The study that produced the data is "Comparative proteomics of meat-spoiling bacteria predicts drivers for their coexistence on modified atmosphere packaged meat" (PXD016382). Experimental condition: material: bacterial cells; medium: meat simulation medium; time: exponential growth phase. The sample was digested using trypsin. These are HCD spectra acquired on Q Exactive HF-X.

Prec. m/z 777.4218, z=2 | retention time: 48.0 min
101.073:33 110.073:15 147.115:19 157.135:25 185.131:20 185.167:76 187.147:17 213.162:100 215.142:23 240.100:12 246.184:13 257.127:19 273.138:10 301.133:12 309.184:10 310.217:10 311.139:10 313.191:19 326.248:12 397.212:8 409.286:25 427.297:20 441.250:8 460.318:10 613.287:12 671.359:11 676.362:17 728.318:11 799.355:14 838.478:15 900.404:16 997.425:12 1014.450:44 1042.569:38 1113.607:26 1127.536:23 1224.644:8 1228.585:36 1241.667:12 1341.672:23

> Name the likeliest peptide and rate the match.
  IVITLNTADTDSYK, probability 90%

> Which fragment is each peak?
147.12  y1
185.17  a2
187.15  internal IT-CO
213.16  b2
215.14  internal IT
326.25  b3
397.21  y3
409.29  b4-H2O
427.30  b4
613.29  y5
728.32  y6
799.36  y7
900.40  y8
997.43  y9-NH3
1014.45  y9
1127.54  y10
1228.59  y11
1341.67  y12
Likely interfering peptide: ALQQAGFTNYTIVK (2+, m/z 777.43): b2 185.13, y2 246.18, b3 313.19, b4 441.25, y4 460.32, y7 838.48, y9 1042.57, y10 1113.61, y11 1241.67